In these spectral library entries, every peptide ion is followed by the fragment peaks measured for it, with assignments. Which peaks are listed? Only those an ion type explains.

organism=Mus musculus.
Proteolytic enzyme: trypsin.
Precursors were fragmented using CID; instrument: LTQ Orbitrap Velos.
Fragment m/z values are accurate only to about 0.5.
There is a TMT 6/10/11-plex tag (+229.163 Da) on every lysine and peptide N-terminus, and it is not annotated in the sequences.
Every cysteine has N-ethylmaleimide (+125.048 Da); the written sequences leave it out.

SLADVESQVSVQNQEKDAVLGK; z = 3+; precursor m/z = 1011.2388
430.30 <6%> "b2" / 433.38 <14%> "y2" / 501.36 <7%> "b3" / 546.36 <14%> "y3" / 616.35 <52%> "b4" /
617.28 <14%> "b4 isotope" / 645.52 <8%> "y4" / 715.42 <11%> "b5" / 716.52 <43%> "y5" / 717.45 <16%> "y5 isotope" /
780.42 <8%> "y10++" / 831.55 <13%> "y6" / 844.53 <35%> "b6 or y11++" / 894.20 <8%> "y12++" / 937.76 <33%> "y13++" /
987.23 <14%> "y14++" / 1059.45 <12%> "b8" / 1060.52 <7%> "b8 isotope" / 1094.84 <36%> "y16++" / 1101.30 <12%> "b16++" /
1158.77 <100%> "b17++" / 1188.70 <8%> "y7" / 1194.56 <14%> "b18++" / 1208.88 <61%> "y18++" / 1244.09 <34%> "b19++" /
1266.33 <18%> "y19++" / 1300.62 <30%> "b20++" / 1301.92 <17%> "y20++" / 1328.96 <11%> "b21++" / 1428.99 <13%> "y9-NH3"
Probability: 99%

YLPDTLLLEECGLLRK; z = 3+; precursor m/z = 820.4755
365.23 <15%> "a1" / 376.27 <32%> "y1" / 393.27 <55%> "b1" / 478.22 <23%> "a2" / 506.28 <43%> "b2" /
507.30 <19%> "b2 isotope" / 522.56 <42%> "y6++" / 651.67 <79%> "y8++" / 708.14 <11%> "y9++" / 718.38 <43%> "b4" /
719.42 <20%> "b4 isotope" / 764.73 <23%> "y10++" / 798.53 <13%> "y5-NH3" / 871.36 <41%> "y12++" / 929.24 <14%> "y13++" /
932.45 <22%> "b6" / 977.43 <66%> "y14++" / 1026.52 <13%> "y6-NH3" / 1034.31 <100%> "y15++" / 1045.51 <23%> "b7" /
1287.63 <12%> "b9" / 1414.71 <11%> "y9"
Probability: 99%

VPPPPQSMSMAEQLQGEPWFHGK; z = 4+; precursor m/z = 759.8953
329.19 <33%> "b1" / 466.96 <14%> "b7++" / 501.03 <100%> "y6++" / 565.67 <13%> "y7++" / 594.02 <81%> "y8++" /
658.08 <39%> "y9++" / 677.01 <16%> "b11++" / 714.63 <27%> "y10++" / 732.29 <8%> "b12-H2O++" / 741.33 <7%> "b12++" /
778.70 <13%> "y11++" / 805.61 <8%> "b13++" / 843.18 <36%> "y12++" / 862.42 <85%> "b14++" / 869.48 <6%> "y13-H2O++" /
878.77 <34%> "y13++" / 954.73 <27%> "b16++" / 987.81 <15%> "y15++" / 1019.31 <24%> "b17++" / 1281.53 <5%> "b10"
Probability: 99%